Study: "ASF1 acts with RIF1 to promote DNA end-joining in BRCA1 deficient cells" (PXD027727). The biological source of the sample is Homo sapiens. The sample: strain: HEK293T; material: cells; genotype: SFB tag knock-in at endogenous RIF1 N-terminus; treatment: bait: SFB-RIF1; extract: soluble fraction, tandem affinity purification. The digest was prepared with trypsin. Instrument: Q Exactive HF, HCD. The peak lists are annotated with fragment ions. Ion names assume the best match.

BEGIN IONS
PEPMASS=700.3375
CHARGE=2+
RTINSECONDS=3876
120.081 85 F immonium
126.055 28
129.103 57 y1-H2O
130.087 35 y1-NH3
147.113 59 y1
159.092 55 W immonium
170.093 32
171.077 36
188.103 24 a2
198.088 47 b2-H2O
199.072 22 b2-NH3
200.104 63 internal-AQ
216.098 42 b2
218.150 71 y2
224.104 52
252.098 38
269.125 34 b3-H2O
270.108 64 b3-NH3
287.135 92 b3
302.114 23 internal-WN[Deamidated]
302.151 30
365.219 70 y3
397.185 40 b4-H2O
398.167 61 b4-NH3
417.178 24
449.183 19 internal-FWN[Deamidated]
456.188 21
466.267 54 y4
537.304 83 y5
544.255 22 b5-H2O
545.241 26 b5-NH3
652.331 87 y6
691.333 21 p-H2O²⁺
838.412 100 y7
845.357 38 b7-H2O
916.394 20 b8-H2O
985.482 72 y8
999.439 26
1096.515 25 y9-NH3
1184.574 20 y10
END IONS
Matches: {"QSAQFWN[Deamidated]ATFAK": "confident, 99%"}
PTMs: deamidation on N7; Formula: C65H90N16O19; Theoretical neutral mass: 1398.6568 Da; Bonds covered: 10 of 11; From protein: Telomere-associated protein RIF1 (RIF1, Q5UIP0); Residues: 930-941; Precursor neutral mass: 1398.660 Da; Order not shown by the fragments: Q1-S2